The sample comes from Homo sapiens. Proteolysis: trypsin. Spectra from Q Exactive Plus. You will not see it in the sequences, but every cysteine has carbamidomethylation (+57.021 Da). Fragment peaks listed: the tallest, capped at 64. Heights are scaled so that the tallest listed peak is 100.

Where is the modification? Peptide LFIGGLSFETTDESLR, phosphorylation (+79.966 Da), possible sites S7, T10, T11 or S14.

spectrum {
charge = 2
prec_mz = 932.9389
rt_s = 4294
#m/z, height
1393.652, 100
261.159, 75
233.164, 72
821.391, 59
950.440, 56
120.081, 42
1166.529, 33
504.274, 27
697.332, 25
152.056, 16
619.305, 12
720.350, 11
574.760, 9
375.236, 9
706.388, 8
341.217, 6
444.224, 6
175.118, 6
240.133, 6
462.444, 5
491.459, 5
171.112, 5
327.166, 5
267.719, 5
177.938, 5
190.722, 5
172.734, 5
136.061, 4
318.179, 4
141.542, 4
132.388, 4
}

The site is S7: LFIGGLS[+79.9663]FETTDESLR. y7+ at 821.391 and y8+ at 950.440 will fit S7 but will not fit T10. Looking at y6+ at 720.350, y7+ at 821.391 and y8+ at 950.440, the match is with S7, not with T11. Supporting ion data: y4+ at 504.274, y7+ at 821.391 and y8+ at 950.440. Fit: S7, not S14.

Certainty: 99%
Peak annotations: 1393.652 = y13-H3PO4+; 261.159 = b2+; 233.164 = a2+; 821.391 = y7+; 950.440 = y8+; 120.081 = imm(F); 1166.529 = y10-H3PO4+; 504.274 = y4+; 697.332 = y13-H3PO4++; 619.305 = y5+; 720.350 = y6+; 375.236 = y3+; 341.217 = IGGL internal; 175.118 = y1+; 171.112 = IG internal; 318.179 = FIG internal